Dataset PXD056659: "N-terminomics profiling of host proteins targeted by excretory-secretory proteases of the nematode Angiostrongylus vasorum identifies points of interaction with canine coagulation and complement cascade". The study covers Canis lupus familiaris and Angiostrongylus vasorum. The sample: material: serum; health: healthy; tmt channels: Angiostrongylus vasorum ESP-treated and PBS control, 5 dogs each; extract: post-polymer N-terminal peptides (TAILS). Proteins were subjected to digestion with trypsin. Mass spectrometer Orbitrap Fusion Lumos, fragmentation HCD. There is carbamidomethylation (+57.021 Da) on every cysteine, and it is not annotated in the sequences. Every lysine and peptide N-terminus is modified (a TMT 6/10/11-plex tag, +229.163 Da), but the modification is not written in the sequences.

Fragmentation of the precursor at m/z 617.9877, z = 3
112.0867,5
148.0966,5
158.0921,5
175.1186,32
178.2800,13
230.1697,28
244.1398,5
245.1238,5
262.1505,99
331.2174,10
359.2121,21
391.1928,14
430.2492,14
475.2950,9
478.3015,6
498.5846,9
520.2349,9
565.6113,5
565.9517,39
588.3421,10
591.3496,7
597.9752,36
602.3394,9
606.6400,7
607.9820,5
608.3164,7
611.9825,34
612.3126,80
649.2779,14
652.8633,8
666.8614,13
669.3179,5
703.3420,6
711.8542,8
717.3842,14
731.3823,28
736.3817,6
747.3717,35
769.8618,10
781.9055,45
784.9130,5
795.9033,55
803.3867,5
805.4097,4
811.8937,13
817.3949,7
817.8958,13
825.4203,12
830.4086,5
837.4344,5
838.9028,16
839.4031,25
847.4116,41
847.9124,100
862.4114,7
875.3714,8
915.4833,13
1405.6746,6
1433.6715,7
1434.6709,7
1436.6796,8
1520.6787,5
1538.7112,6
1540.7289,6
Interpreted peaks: -
Ranked matches: unknown
Measured neutral mass: 1850.941 Da